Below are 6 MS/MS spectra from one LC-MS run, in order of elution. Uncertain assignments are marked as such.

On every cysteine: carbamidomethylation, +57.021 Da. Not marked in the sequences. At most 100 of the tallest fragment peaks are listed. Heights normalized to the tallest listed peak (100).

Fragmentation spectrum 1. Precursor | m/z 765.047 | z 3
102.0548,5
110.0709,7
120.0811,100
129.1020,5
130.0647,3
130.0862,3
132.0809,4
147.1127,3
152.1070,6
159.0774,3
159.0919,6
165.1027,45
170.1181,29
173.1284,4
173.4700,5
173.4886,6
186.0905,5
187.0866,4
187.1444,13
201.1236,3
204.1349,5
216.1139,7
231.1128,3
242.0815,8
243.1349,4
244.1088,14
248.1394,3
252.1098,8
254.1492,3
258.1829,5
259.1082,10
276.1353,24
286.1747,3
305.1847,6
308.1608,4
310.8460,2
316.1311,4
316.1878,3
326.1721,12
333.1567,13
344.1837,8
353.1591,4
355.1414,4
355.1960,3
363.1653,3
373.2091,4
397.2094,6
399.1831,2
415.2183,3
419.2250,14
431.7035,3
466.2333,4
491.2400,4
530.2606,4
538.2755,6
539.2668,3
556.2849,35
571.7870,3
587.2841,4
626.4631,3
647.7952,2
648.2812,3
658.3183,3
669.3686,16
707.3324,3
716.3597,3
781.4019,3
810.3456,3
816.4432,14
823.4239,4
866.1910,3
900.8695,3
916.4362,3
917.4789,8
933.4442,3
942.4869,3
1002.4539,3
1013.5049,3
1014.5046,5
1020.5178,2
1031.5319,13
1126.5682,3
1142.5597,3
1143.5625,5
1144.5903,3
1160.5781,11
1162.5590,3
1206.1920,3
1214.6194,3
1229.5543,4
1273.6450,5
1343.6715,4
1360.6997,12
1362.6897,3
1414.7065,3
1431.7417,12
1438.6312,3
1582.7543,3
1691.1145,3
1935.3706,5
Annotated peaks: 147.1127 (y1 +K); 204.1349 (y2 +G); 305.1847 (y3 +T); 419.2250 (y4 +N); 556.2849 (y5 +H); 669.3686 (y6 +I); 816.4432 (y7 +F); 917.4789 (y8 +T); 1031.5319 (y9 +N); 1160.5781 (y10 +E); 1273.6450 (y11 +L); 1360.6997 (y12 +S); 1431.7417 (y13 +A); 716.3597 (y13 2+); 823.4239 (y14 2+ +K(hib)); 276.1353 (b2 +FQ); 333.1567 (b3 +G); 648.2812 (b5 +WE); 431.7035 (b6 2+ +K(hib)); 933.4442 (b7 +A); 129.1020 (y1-H2O); 130.0862 (y1-NH3); 538.2755 (y5-H2O); 539.2668 (y5-NH3); 1013.5049 (y9-H2O); 1014.5046 (y9-NH3); 1142.5597 (y10-H2O); 1143.5625 (y10-NH3); 571.7870 (y10-H2O 2+); 1343.6715 (y12-NH3); 1414.7065 (y13-NH3); 259.1082 (b2-NH3); 316.1311 (b3-NH3); 916.4362 (b7-NH3); 1002.4539 (b8-H2O); 248.1394 (a2); 159.0774 (internal AS); 173.1284 (internal SL-CO); 201.1236 (internal SL); 216.1139 (internal GW-CO); 243.1349 (internal LE); 244.1088 (internal GW); 252.1098 (internal HN); 258.1829 (internal K(hib)A-CO); 286.1747 (internal K(hib)A); 316.1878 (internal EK(hib)-CO); 326.1721 (internal EK(hib)-H2O); 344.1837 (internal EK(hib)); 353.1591 (internal HNT); 355.1960 (internal K(hib)AS-H2O); 363.1653 (internal NTF); 373.2091 (internal K(hib)AS); 397.2094 (internal EK(hib)A-H2O); 415.2183 (internal EK(hib)A); 530.2606 (internal WEK(hib)); 587.2841 (internal GWEK(hib)); 102.0548 (imm. E); 110.0709 (imm. H); 120.0811 (imm. F); 159.0919 (imm. W)
Best hit: FQGWEK(hib)ASLENTFIHNTGK (90%)
Backbone bonds with an ion: 16 of 18

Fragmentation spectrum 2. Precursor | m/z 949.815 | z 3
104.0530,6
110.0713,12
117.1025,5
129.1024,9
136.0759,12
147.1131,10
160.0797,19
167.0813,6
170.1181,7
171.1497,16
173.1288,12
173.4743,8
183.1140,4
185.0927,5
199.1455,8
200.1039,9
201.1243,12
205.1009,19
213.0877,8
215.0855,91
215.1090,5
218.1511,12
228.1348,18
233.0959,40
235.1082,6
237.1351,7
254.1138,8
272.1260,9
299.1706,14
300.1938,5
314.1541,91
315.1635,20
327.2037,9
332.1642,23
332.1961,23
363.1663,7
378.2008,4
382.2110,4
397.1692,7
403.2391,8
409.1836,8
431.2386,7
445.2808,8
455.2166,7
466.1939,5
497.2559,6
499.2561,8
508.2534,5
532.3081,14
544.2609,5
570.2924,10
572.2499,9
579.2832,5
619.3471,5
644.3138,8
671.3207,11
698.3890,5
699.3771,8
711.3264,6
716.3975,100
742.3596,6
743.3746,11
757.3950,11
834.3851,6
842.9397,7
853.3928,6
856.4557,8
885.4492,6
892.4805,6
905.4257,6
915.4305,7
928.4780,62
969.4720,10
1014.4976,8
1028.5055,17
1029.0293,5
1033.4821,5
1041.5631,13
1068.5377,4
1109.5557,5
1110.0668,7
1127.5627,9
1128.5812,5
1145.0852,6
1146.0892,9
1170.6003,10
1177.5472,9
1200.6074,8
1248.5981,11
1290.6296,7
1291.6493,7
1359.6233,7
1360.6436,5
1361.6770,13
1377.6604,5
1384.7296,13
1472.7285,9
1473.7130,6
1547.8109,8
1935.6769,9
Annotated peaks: 147.1131 (y1 +K); 218.1511 (y2 +A); 332.1961 (y3 +N); 445.2808 (y4 +I); 532.3081 (y5 +S); 619.3471 (y6 +S); 716.3975 (y7 +P); 928.4780 (y9 +PD); 1041.5631 (y10 +I); 1170.6003 (y11 +E); 1384.7296 (y12 +K(hib)); 1547.8109 (y13 +Y); 842.9397 (y14 2+ +H); 892.4805 (y15 2+ +V); 1109.5557 (y19 2+); 1145.0852 (y20 2+ +A); 233.0959 (b2 +MT); 332.1642 (b3 +V); 431.2386 (b4 +V); 129.1024 (y1-H2O); 201.1243 (y2-NH3); 315.1635 (y3-NH3); 698.3890 (y7-H2O); 699.3771 (y7-NH3); 969.4720 (y17-H2O 2+); 1200.6074 (y21-NH3 2+); 215.0855 (b2-H2O); 314.1541 (b3-H2O); 205.1009 (a2); 403.2391 (a4); 167.0813 (internal PS-H2O); 171.1497 (internal VV-CO); 185.0927 (internal PS); 199.1455 (internal VV); 200.1039 (internal QA); 213.0877 (internal PD); 228.1348 (internal VQ); 235.1082 (internal AY); 237.1351 (internal VH); 272.1260 (internal VGD); 299.1706 (internal VQA); 300.1938 (internal TVV); 327.2037 (internal VVQ); 363.1663 (internal QAY); 409.1836 (internal GDVH); 455.2166 (internal EIPD); 499.2561 (internal PSSIN); 570.2924 (internal PSSINA); 104.0530 (imm. M); 110.0713 (imm. H); 136.0759 (imm. Y); 1110.0668 (y19 2+ isotope)
Best hit: MTVVQAYVGDVHYK(hib)EIPDPSSINAK (90%)
Backbone bonds with an ion: 19 of 24

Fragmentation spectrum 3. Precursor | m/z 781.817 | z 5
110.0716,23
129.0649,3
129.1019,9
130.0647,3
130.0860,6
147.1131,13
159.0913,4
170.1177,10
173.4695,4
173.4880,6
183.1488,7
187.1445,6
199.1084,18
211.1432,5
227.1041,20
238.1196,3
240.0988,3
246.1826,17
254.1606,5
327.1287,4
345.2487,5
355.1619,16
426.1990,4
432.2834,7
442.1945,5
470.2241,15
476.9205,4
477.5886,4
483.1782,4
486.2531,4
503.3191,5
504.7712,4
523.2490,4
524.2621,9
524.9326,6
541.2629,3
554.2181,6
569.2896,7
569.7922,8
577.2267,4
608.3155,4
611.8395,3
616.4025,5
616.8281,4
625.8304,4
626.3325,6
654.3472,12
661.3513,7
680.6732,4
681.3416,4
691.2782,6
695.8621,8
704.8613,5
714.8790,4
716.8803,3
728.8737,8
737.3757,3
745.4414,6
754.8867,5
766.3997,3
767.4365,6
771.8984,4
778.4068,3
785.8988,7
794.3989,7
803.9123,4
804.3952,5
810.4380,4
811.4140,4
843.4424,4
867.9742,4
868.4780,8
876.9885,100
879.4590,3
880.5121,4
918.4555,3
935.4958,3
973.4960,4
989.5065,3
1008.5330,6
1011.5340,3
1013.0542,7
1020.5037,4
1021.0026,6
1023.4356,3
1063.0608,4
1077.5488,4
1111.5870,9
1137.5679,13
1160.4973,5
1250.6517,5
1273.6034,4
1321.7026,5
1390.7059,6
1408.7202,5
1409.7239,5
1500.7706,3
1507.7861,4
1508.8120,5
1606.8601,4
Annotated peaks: 147.1131 (y1 +K); 246.1826 (y2 +V); 345.2487 (y3 +V); 432.2834 (y4 +S); 503.3191 (y5 +A); 616.4025 (y6 +I); 745.4414 (y7 +E); 876.9885 (y14 2+); 1063.0608 (y18 2+); 1111.5870 (y19 2+ +P); 211.1432 (b2 +IP); 654.3472 (b6); 767.4365 (b7 +L); 880.5121 (b8 +L); 716.8803 (b13 2+); 129.1019 (y1-H2O); 130.0860 (y1-NH3); 867.9742 (y14-H2O 2+); 868.4780 (y14-NH3 2+); 183.1488 (a2); 778.4068 (parent-NH3 5+); 355.1619 (internal PEQ); 442.1945 (internal PEQS); 470.2241 (internal PTGVD); 483.1782 (internal CAHN); 541.2629 (internal PEQSV); 608.3155 (internal PRPEQ); 794.3989 (internal PRPEQW); 110.0716 (imm. H); 159.0913 (imm. W)
Best hit: IPEQSVLLLHACAHNPTGVDPRPEQWK(hib)EIASVVK (30%)

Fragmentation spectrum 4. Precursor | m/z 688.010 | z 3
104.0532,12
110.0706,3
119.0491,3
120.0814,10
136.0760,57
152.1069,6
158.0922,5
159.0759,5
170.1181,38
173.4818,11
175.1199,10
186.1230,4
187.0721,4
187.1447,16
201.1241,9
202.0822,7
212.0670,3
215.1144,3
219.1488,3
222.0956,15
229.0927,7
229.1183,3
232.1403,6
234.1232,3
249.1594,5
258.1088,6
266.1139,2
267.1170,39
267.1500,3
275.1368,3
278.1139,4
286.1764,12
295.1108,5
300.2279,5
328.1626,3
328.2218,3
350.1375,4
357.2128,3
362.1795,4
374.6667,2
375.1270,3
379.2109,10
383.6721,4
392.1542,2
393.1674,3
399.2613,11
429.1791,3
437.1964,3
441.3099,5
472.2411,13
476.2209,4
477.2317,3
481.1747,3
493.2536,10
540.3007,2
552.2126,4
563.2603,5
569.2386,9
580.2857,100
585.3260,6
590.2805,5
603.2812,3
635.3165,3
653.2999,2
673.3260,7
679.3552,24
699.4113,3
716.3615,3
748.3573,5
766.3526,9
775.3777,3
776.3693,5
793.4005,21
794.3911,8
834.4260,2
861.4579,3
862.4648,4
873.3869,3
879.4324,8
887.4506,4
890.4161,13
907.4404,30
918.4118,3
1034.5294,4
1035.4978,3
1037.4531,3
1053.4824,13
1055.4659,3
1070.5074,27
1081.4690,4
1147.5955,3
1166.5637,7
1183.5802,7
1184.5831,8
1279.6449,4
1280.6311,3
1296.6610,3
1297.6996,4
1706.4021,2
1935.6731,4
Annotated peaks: 175.1199 (y1 +R); 232.1403 (y2 +G); 379.2109 (y3 +F); 493.2536 (y4 +N); 580.2857 (y5 +S); 679.3552 (y6 +V); 793.4005 (y7 +N); 907.4404 (y8 +N); 1070.5074 (y9 +Y); 1183.5802 (y10 +L); 1296.6610 (y11 +L); 295.1108 (b2 +MY); 481.1747 (b4 +DA); 552.2126 (b5 +A); 766.3526 (b6 +K(hib)); 383.6721 (b6 2+); 879.4324 (b7 +L); 635.3165 (b10 2+ +LYN); 158.0922 (y1-NH3); 215.1144 (y2-NH3); 362.1795 (y3-NH3); 476.2209 (y4-NH3); 563.2603 (y5-NH3); 775.3777 (y7-H2O); 776.3693 (y7-NH3); 890.4161 (y8-NH3); 1053.4824 (y9-NH3); 1166.5637 (y10-NH3); 1279.6449 (y11-NH3); 374.6667 (b6-H2O 2+); 267.1170 (a2); 159.0759 (internal DA-CO); 187.0721 (internal DA); 202.0822 (internal SN); 229.0927 (internal NN); 258.1088 (internal DAA); 278.1139 (internal YN); 286.1764 (internal AK(hib)); 300.2279 (internal K(hib)L-CO); 328.1626 (internal NNV); 328.2218 (internal K(hib)L); 350.1375 (internal YDA); 357.2128 (internal AAK(hib)); 399.2613 (internal AK(hib)L); 441.3099 (internal K(hib)LL); 472.2411 (internal DAAK(hib)); 104.0532 (imm. M); 120.0814 (imm. F); 136.0760 (imm. Y); 1184.5831 (y10 isotope)
Best hit: MYDAAK(hib)LLYNNVSNFGR (90%)
Backbone bonds with an ion: 14 of 16

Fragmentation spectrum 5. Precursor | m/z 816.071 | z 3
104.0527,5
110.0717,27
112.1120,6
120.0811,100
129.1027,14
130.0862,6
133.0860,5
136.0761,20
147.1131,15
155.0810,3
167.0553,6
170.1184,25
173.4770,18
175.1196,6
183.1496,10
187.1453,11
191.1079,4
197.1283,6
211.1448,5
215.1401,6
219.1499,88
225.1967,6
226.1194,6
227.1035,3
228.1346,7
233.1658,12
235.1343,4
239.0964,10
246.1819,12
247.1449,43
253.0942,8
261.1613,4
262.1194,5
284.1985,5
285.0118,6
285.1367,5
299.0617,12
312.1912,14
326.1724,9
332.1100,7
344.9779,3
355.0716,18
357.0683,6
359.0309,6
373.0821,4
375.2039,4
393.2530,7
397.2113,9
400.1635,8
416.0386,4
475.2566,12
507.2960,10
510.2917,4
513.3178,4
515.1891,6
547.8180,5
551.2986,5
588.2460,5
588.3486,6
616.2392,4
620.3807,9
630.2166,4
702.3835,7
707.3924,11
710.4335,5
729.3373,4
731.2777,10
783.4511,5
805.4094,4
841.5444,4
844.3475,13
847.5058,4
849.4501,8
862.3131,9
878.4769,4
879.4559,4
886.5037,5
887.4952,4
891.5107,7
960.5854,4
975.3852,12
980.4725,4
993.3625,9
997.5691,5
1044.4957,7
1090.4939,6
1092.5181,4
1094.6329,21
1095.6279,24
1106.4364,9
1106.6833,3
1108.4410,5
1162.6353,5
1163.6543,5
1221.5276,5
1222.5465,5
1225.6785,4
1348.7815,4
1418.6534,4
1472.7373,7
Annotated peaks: 147.1131 (y1 +K); 246.1819 (y2 +V); 393.2530 (y3 +F); 197.1283 (y3 2+); 507.2960 (y4 +N); 620.3807 (y5 +L); 783.4511 (y6 +Y); 997.5691 (y7 +K(hib)); 1094.6329 (y8 +P); 547.8180 (y8 2+); 1225.6785 (y9 +M); 247.1449 (b2 +VF); 1090.4939 (b9); 1221.5276 (b10 +M); 129.1027 (y1-H2O); 130.0862 (y1-NH3); 1092.5181 (b17-NH3 2+); 219.1499 (a2); 187.1453 (internal IT-CO); 215.1401 (internal IT); 228.1346 (internal LN); 233.1658 (internal FI-CO); 253.0942 (internal HD); 261.1613 (internal FI); 262.1194 (internal NF); 284.1985 (internal PK(hib)-CO); 285.1367 (internal FH); 312.1912 (internal PK(hib)); 332.1100 (internal TDD); 375.2039 (internal LNF); 400.1635 (internal DFH); 475.2566 (internal PK(hib)Y); 515.1891 (internal DDFH); 702.3835 (internal PK(hib)YLN); 849.4501 (internal PK(hib)YLNF); 104.0527 (imm. M); 110.0717 (imm. H); 120.0811 (imm. F); 136.0761 (imm. Y); 1095.6279 (y8 isotope)
Best hit: VFITDDFHDMMPK(hib)YLNFVK (90%)
Backbone bonds with an ion: 11 of 18

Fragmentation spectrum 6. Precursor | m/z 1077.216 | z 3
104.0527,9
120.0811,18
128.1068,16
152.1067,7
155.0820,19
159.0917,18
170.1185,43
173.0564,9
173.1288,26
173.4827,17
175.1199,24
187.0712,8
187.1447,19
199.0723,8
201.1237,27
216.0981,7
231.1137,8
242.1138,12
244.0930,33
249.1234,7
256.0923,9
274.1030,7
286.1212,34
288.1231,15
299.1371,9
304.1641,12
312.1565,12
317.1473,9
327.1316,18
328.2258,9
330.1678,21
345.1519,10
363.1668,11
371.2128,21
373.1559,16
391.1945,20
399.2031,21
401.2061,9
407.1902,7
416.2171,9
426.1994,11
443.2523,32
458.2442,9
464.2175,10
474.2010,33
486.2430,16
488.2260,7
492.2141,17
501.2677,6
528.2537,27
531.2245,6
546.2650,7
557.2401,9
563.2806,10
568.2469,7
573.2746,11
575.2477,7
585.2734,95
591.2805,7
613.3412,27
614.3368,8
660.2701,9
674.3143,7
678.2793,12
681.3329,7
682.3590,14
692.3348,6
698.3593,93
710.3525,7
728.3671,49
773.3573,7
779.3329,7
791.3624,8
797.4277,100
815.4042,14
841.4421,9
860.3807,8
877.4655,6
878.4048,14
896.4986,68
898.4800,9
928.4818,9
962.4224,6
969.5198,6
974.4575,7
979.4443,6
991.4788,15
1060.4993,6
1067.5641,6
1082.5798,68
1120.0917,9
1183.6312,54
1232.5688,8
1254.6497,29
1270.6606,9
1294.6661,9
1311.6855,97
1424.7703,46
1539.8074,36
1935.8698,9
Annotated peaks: 175.1199 (y1 +R); 304.1641 (y2 +E); 391.1945 (y3 +S); 528.2537 (y4 +H); 585.2734 (y5 +G); 698.3593 (y6 +L); 797.4277 (y7 +V); 896.4986 (y8 +V); 1082.5798 (y9 +W); 1183.6312 (y10 +T); 1254.6497 (y11 +A); 1311.6855 (y12 +G); 1424.7703 (y13 +L); 1539.8074 (y14 +D); 877.4655 (y15 2+ +K(hib)); 1120.0917 (y20 2+); 201.1237 (b2 +VT); 591.2805 (b6); 692.3348 (b7 +T); 878.4048 (b9 +GE); 991.4788 (b10 +I); 1232.5688 (b13 +SPG); 568.2469 (y5-NH3); 681.3329 (y6-NH3); 1294.6661 (y12-NH3); 1067.5641 (y19-H2O 2+); 426.1994 (b5-H2O); 573.2746 (b6-H2O); 674.3143 (b7-H2O); 860.3807 (b9-H2O); 974.4575 (b10-NH3); 1060.4993 (b11-H2O); 173.1288 (a2); 563.2806 (a6); 155.0820 (internal PG); 173.0564 (internal N(deam)G); 187.0712 (internal GE); 231.1137 (internal FT-H2O); 242.1138 (internal SPG); 244.0930 (internal N(deam)GA); 249.1234 (internal FT); 256.0923 (internal TN(deam)G-H2O); 274.1030 (internal TN(deam)G); 286.1212 (internal PGM); 328.2258 (internal IK(hib)); 330.1678 (internal K(hib)D); 373.1559 (internal SPGM); 401.2061 (internal TGEI); 443.2523 (internal IK(hib)D); 458.2442 (internal ATWV); 613.3412 (internal PGMIK(hib)); 728.3671 (internal PGMIK(hib)D); 104.0527 (imm. M); 120.0811 (imm. F); 159.0917 (imm. W)
Best hit: VTN(deam)GAFTGEISPGMIK(hib)DLGATWVVLGHSER (90%)
Backbone bonds with an ion: 21 of 29

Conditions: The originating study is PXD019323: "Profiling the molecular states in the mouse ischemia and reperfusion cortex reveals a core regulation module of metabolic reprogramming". The sample is from Mus musculus. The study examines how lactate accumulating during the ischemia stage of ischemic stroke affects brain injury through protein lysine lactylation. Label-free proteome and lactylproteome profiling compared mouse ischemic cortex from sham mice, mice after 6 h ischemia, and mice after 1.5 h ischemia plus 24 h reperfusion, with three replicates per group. Proteins were cut into peptides with trypsin. Spectra were recorded on Q Exactive Plus using HCD fragmentation.